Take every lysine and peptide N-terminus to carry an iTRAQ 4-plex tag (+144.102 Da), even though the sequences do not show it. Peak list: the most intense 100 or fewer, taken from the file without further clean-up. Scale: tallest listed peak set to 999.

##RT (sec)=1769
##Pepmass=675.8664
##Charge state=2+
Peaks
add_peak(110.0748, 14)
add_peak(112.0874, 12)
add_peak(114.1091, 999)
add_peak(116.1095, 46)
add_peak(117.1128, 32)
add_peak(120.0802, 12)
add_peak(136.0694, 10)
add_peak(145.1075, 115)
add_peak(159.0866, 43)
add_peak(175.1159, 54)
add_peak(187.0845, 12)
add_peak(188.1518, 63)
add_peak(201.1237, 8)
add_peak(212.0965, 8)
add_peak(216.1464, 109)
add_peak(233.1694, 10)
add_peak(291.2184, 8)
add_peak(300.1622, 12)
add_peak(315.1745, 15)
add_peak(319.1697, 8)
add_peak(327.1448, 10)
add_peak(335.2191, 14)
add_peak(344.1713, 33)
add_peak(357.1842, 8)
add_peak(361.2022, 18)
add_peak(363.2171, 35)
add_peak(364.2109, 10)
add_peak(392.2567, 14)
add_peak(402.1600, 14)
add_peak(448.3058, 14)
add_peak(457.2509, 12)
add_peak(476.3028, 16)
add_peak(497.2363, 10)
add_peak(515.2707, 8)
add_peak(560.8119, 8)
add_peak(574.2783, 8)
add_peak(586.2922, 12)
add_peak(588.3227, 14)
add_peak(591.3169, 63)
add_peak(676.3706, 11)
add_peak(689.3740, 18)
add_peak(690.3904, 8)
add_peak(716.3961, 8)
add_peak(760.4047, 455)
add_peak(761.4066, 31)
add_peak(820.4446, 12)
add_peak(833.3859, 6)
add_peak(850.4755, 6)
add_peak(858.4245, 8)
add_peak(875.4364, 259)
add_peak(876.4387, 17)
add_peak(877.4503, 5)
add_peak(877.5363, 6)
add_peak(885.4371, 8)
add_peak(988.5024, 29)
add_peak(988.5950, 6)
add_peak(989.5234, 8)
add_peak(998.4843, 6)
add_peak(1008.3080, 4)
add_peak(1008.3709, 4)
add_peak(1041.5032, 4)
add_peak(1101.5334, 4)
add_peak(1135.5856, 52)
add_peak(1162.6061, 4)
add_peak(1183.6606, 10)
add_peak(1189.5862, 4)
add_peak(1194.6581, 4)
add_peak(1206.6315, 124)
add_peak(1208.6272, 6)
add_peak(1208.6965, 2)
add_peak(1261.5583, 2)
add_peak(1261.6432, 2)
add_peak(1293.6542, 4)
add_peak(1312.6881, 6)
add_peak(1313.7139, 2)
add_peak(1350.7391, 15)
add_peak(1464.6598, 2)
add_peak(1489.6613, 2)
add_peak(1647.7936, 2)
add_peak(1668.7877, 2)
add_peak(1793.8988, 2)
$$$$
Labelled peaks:
175.1159,y1 +R
361.2022,y2 +W
588.3227,y5 +GGL
689.3740,y6 +T
760.4047,y7 +A
875.4364,y8 +D
988.5024,y9 +L
1135.5856,y10 +F
216.1464,b1 +A
363.2171,b2 +F
476.3028,b3 +L
591.3169,b4 +D
820.4446,b7 +ATG
344.1713,y2-NH3
457.2509,y3-NH3
858.4245,y8-NH3
188.1518,a1
335.2191,a2
448.3058,a3
1350.7391,prec
112.0874,imm. R-NH3
120.0802,imm. F
145.1075,tag ion
114.1091,reporter
116.1095,reporter
117.1128,reporter
761.4066,y7 isotope
876.4387,y8 isotope
877.4503,y8 2nd isotope
Best hit: AFLDATGGLWR - 0.99
Modified residues: only the fixed ones
Calculated mass: 1349.7214 Da
Error: -2.3 ppm
Intensity explained: 83%
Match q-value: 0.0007
From protein: NAD(P)H dehydrogenase (quinone) (COLO4_09525, A0A1R3KBT2)
Protein positions: 80-90
Taxon: Corchorus olitorius
Measured neutral mass: 1349.718 Da

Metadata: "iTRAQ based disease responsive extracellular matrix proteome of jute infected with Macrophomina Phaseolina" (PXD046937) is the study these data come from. The sample originates from Corchorus olitorius. Enzymatic digestion was performed using trypsin. Instrument = TripleTOF 6600.